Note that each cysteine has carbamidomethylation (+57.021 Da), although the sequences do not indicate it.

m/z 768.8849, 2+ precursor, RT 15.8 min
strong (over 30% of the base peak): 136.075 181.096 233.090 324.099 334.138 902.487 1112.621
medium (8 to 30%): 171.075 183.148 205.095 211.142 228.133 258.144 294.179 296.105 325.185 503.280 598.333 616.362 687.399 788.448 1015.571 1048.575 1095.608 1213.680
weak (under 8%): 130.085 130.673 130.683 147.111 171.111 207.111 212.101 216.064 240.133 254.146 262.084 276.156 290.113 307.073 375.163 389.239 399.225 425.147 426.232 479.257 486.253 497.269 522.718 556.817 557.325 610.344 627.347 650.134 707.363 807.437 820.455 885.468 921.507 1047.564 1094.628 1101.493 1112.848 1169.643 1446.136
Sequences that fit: {"YCTPLNTALNLEK": 0.99}
Modifications: only the fixed ones
Calculated mass: 1535.7654 Da
Matched intensity: 62%
Bonds covered: 11 of 12
Protein: Latent-transforming growth factor beta-binding protein 1 (LTBP1, Q14766)
Organism: Homo sapiens
Observed mass: 1535.755 Da
Annotated peaks: 130.085 y1-17 | 136.075 Imm-Y | 147.111 y1 | 183.148 internal PL-28 | 211.142 internal PL | 228.133 internal LN | 258.144 y2-18 | 262.084 internal CT | 276.156 y2 | 296.105 a2 | 324.099 b2 | 325.185 internal PLN | 389.239 y3 | 425.147 b3 | 426.232 internal TPLN | 486.253 y4-17 | 497.269 internal PLNTA | 503.280 y4 | 556.817 y10(2+) | 598.333 y11-18(2+) | 616.362 y5 | 687.399 y6 | 788.448 y7 | 885.468 y8-17 | 902.487 y8 | 1015.571 y9 | 1094.628 y10-18 | 1095.608 y10-17 | 1112.621 y10 | 1213.680 y11

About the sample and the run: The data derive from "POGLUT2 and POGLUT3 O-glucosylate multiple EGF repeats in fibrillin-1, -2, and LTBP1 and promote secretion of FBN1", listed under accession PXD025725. The origin of the sample is Homo sapiens. Sample conditions: strain: HEK293T; material: recombinant protein purified from conditioned medium; genotype: wild type; protein: LTBP1. The proteins underwent trypsin digestion. Instrument and fragmentation method: Q Exactive, HCD.